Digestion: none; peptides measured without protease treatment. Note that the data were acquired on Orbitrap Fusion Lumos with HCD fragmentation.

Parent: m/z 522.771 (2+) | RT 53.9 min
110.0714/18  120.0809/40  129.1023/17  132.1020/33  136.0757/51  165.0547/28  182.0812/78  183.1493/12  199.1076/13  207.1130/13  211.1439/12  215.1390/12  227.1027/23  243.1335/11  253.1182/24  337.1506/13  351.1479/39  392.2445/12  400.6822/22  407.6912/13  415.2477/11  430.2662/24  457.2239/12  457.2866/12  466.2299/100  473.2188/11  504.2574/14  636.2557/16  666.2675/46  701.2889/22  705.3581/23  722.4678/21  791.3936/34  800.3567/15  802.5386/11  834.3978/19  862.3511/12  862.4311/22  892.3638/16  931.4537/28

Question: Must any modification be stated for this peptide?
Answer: Modifications to report: none.

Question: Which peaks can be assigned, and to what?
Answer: 132.1020 is y(1); 705.3581 is y(6); 834.3978 is y(7); 931.4537 is y(8); 466.2299 is y(8)++; 211.1439 is b(2); 407.6912 is b(7)++; 457.2239 is b(8)++; 183.1493 is a(2); 701.2889 is int PESYSH; 110.0714 is imm H; 136.0757 is imm Y

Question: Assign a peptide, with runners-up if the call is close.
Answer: IPESYSHVL
Probability: 99%
Alternatives: none

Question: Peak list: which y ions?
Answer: y1, y6, y7 and y8.

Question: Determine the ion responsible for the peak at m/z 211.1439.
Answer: It is b(2) at m/z 211.1439: the first 2 residues (IP), charge 1+.

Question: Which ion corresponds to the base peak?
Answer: The ion observed at m/z 466.2299 is y(8)++. It represents the last 8 residues (PESYSHVL), charge 2+.